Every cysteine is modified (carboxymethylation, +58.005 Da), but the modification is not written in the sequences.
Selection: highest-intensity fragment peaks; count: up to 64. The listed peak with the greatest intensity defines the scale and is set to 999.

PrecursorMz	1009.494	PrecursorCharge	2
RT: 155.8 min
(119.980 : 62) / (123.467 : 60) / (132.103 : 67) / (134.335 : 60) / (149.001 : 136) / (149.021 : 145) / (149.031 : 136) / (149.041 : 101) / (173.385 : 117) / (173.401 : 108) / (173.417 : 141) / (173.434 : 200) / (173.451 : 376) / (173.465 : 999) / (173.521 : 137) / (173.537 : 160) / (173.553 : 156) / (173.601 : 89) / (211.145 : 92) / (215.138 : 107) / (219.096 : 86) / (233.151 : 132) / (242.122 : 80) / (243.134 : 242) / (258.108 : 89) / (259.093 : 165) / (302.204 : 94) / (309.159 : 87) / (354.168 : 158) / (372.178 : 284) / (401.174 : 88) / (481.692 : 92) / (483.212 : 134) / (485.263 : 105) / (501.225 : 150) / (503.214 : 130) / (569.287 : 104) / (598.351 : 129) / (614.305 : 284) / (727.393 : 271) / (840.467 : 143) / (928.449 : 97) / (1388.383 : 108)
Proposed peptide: ELEELLLEASQESGQETL
Confidence: fairly confident, 90%
Formula: C85H140N20O36; Calculated monoisotopic mass: 2016.9739 Da; Bond coverage: 8 of 17; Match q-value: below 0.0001; Protein's organism: Homo sapiens; Observed mass: 2016.973 Da
Annotation:
(119.980 : 62) = unknown / (123.467 : 60) = unknown / (132.103 : 67) = y1 / (134.335 : 60) = unknown / (149.001 : 136) = unknown / (149.021 : 145) = unknown / (149.031 : 136) = unknown / (149.041 : 101) = unknown / (173.385 : 117) = unknown / (173.401 : 108) = unknown / (173.417 : 141) = unknown / (173.434 : 200) = unknown / (173.451 : 376) = unknown / (173.465 : 999) = unknown / (173.521 : 137) = unknown / (173.537 : 160) = unknown / (173.553 : 156) = unknown / (173.601 : 89) = unknown / (211.145 : 92) = unknown / (215.138 : 107) = a2 / (219.096 : 86) = unknown / (233.151 : 132) = y2 / (242.122 : 80) = unknown / (243.134 : 242) = b2 / (258.108 : 89) = unknown / (259.093 : 165) = unknown / (302.204 : 94) = unknown / (309.159 : 87) = unknown / (354.168 : 158) = b3-H2O / (372.178 : 284) = b3 / (401.174 : 88) = unknown / (481.692 : 92) = unknown / (483.212 : 134) = b4-H2O / (485.263 : 105) = internal LEEL / (501.225 : 150) = b4 / (503.214 : 130) = unknown / (569.287 : 104) = unknown / (598.351 : 129) = unknown / (614.305 : 284) = b5 / (727.393 : 271) = b6 / (840.467 : 143) = b7 / (928.449 : 97) = unknown / (1388.383 : 108) = unknown

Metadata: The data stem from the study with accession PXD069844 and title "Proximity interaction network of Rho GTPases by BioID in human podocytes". Derived from Homo sapiens. The sample: material: immortalized podocytes, streptavidin pulldown. Digest: trypsin. What were the spectra measured on? Orbitrap Fusion.